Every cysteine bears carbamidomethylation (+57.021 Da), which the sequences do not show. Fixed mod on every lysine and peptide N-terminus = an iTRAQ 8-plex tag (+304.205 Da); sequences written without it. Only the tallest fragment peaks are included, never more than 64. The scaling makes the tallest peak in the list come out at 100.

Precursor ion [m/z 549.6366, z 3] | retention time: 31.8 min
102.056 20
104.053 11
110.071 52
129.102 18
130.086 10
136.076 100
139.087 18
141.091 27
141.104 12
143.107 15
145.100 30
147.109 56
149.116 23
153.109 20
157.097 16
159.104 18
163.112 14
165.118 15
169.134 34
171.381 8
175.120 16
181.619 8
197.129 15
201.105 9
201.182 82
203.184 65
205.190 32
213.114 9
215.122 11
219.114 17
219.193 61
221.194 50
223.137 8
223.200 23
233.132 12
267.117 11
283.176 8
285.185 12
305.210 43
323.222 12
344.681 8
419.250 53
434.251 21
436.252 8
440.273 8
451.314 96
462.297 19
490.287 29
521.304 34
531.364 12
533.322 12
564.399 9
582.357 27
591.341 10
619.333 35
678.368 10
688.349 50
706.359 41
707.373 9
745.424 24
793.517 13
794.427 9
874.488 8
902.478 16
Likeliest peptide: NAESPVYMK - very high, 99%
Mass error: -4.8 ppm
Bonds covered: 7 of 8
Residues the ladder does not order: P5-V6
Fragment matches: 136.076 imm(Y), 451.314 y1, 419.250 b1, 688.349 b4-H2O, 305.210 cleaved tag, 706.359 b4, 619.333 b3, 490.287 b2, 582.357 y2, 745.424 y3, 102.056 imm(E), 462.297 a2, 902.478 b6, 104.053 imm(M), 591.341 a3, 678.368 a4, 874.488 a6

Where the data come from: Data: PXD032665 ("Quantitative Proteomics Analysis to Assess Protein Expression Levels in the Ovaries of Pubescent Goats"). The sample is from Capra hircus. The sample: strain: Anhui white goat; material: ovary; itraq mix: prepubertal and pubertal ovaries. Enzymatic digestion was performed using trypsin. Instrument: Q Exactive HF.